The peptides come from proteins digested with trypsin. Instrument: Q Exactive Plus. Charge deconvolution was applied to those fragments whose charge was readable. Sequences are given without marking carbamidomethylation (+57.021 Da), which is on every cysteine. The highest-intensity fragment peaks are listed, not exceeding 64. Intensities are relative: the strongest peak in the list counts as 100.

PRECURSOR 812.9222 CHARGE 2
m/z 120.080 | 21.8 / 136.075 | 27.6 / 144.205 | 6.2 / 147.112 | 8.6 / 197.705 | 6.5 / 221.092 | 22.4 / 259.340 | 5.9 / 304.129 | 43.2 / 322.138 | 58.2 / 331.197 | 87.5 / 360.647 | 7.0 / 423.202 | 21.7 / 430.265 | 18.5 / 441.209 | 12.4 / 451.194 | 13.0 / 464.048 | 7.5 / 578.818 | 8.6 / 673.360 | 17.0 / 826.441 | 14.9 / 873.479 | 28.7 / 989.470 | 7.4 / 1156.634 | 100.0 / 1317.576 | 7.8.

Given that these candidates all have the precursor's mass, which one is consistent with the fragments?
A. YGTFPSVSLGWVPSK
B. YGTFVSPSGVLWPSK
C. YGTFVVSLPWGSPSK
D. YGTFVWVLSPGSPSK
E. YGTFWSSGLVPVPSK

Choice A (YGTFPSVSLGWVPSK). b and y ions matched: 9 for A, 7 for B, 6 for C, 6 for D and 7 for E.

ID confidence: high, 99%
Peak labels: 120.080 = immonium F | 136.075 = immonium Y | 147.112 = y1 | 221.092 = b2 | 304.129 = b3-H2O | 322.138 = b3 | 331.197 = y3 | 430.265 = y4 | 451.194 = b4-H2O | 578.818 = y11²⁺ | 673.360 = y6 | 873.479 = y8 | 1156.634 = y11